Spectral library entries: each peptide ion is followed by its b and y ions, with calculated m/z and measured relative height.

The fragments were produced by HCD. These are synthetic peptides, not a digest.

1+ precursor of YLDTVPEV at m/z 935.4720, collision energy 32
mz[247.129]=6.70 (y2)
mz[277.155]=36.47 (b2)
mz[344.182]=100.00 (y3)
mz[392.182]=26.88 (b3)
mz[443.250]=5.13 (y4)
mz[493.229]=27.47 (b4)
mz[592.298]=5.41 (b5)

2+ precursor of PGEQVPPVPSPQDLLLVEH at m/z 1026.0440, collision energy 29
mz[155.081]=4.50 (b2)
mz[156.077]=19.46 (y1)
mz[284.124]=30.15 (b3)
mz[285.119]=11.36 (y2)
mz[384.188]=13.59 (y3)
mz[412.183]=86.13 (b4)
mz[497.272]=5.89 (y4)
mz[511.251]=100.00 (b5)
mz[532.293]=0.57 (y9++)
mz[608.304]=8.50 (b6)
mz[610.356]=2.58 (y5)
mz[624.335]=1.68 (y11++)
mz[705.357]=3.55 (b7)
mz[722.396]=0.57 (y13++)
mz[723.440]=5.43 (y6)
mz[770.922]=36.18 (y14++)
mz[804.425]=23.13 (b8)
mz[838.467]=0.94 (y7)
mz[988.510]=0.99 (b10)
mz[1063.578]=6.45 (y9)
mz[1150.610]=0.76 (y10)
mz[1247.663]=31.18 (y11)
mz[1328.648]=0.80 (b13)
mz[1346.731]=2.41 (y12)
mz[1441.732]=0.75 (b14)
mz[1443.784]=6.45 (y13)
mz[1540.837]=71.39 (y14)
mz[1766.969]=0.73 (b17)

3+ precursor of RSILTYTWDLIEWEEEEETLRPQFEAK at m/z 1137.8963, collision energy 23
mz[147.113]=0.19 (y1)
mz[218.150]=0.75 (y2)
mz[609.828]=0.18 (y10++)
mz[719.372]=0.70 (y6)
mz[746.396]=0.15 (b12++)
mz[803.391]=0.19 (y13++)
mz[875.473]=0.32 (y7)
mz[960.952]=0.17 (y15++)
mz[1136.573]=0.45 (b9)
mz[1138.558]=100.00 (y18++)
mz[1249.658]=0.24 (b10)
mz[1347.158]=0.89 (b21++)
mz[1362.742]=0.20 (b11)
mz[1476.733]=0.15 (y12)
mz[1597.770]=0.24 (b25++)
mz[1633.288]=0.20 (b26++)